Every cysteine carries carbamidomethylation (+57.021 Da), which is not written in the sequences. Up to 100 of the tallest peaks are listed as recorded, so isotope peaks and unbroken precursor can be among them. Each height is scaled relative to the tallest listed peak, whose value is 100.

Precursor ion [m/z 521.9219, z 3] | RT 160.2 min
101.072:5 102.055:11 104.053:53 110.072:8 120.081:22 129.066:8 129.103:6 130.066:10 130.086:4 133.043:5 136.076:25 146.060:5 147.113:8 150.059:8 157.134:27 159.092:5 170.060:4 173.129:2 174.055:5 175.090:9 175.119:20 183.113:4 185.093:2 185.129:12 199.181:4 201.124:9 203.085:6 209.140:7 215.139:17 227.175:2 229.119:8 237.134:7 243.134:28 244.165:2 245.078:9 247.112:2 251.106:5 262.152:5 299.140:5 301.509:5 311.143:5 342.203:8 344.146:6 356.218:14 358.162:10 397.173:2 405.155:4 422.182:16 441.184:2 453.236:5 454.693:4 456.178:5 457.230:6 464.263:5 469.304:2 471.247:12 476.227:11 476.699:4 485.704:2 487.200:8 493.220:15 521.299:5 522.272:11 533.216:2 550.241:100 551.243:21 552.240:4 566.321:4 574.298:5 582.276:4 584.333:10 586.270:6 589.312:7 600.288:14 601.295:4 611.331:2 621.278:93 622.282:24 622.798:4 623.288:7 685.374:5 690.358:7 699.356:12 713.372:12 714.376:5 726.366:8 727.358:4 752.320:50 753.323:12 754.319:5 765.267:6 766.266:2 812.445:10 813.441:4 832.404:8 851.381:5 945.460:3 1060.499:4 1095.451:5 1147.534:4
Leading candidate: IELLDEVMAGACSR
Match probability: 0.99
Calculated monoisotopic mass: 1562.7433 Da | Bonds covered: 12 of 13 | Protein's organism: Gallus gallus | Observed mass: 1562.744 Da | Order not shown by the fragments: I1-E2
Marked peaks: 175.119 y1, 262.152 y2, 422.182 y3, 493.220 y4, 247.112 y4++, 550.241 y5, 621.278 y6, 311.143 y6++, 752.320 y7, 851.381 y8, 1095.451 y10, 243.134 b2, 356.218 b3, 469.304 b4, 584.333 b5, 713.372 b6, 812.445 b7, 405.155 y3-NH3, 203.085 y3-NH3++, 533.216 y5-NH3, 566.321 b5-H2O, 215.139 a2, 685.374 a6, 101.072 internal AG-CO, 129.066 internal AG, 199.181 internal LL-CO, 201.124 internal LD-CO, 227.175 internal LL, 229.119 internal LD, 245.078 internal DE, 342.203 internal LLD, 344.146 internal DEV, 358.162 internal LDE, 457.230 internal LDEV, 471.247 internal ELLD, 102.055 imm(E), 104.053 imm(M), 133.043 imm(C(cam)), 551.243 y5 M+1, 622.282 y6 M+1, 623.288 y6 M+2, 714.376 b6 M+1, 753.323 y7 M+1, 754.319 y7 M+2, 813.441 b7 M+1

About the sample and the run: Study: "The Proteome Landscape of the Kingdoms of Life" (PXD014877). Sample details: organism: Gallus gallus; fraction: high-pH fraction 7. The protease used was trypsin. Fragmentation was carried out by HCD, with Q Exactive as the instrument.